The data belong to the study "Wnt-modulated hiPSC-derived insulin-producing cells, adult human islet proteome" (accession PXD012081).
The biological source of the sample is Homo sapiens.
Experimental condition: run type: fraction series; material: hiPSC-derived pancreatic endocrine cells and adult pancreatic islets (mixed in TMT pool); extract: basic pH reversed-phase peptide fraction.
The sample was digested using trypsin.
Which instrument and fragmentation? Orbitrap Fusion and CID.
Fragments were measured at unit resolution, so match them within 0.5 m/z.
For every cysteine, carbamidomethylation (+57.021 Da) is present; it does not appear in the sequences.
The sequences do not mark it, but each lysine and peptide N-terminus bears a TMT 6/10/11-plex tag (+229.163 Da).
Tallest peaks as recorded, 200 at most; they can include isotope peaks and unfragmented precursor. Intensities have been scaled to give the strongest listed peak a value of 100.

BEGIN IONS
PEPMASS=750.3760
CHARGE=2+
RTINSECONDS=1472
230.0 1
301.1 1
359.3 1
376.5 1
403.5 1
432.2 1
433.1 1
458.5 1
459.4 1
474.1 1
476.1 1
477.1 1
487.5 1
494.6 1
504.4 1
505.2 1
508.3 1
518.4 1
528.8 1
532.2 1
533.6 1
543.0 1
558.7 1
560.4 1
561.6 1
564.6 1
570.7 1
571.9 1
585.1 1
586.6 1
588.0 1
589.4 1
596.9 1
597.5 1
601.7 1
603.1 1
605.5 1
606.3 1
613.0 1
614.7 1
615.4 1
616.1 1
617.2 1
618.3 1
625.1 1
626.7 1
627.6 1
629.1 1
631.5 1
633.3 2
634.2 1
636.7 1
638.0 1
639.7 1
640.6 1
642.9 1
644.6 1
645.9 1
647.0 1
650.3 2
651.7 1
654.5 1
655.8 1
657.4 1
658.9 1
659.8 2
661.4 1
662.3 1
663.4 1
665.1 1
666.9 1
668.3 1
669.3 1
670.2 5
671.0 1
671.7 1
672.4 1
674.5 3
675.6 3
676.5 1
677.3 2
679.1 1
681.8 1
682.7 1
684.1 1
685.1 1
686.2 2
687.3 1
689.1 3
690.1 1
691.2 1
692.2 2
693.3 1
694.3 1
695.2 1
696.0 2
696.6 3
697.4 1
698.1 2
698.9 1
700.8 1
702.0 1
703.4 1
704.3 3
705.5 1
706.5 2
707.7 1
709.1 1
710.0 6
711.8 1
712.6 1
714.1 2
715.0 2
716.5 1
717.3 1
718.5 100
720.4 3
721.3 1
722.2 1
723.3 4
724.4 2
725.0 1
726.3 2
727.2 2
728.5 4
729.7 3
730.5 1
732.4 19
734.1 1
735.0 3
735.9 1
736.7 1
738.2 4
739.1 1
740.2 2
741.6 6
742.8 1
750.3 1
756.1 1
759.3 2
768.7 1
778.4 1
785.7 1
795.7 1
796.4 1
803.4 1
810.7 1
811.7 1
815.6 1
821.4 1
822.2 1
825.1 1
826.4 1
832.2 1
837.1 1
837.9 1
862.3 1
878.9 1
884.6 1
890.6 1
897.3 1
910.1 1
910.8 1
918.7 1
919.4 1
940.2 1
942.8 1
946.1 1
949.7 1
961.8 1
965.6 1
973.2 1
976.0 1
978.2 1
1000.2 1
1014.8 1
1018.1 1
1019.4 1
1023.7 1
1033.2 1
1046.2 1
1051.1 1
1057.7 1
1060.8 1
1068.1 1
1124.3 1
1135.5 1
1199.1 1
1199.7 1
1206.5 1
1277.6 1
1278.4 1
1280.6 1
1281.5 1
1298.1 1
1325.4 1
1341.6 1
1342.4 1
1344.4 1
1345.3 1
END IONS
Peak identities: 689.1 -> b_4+ | 690.1 -> b_4+ isotope
Plausible peptides:
1. AMQECM(ox)QK: uncertain
2. AM(ox)QECMQK: outside chance
The fragments leave the site open.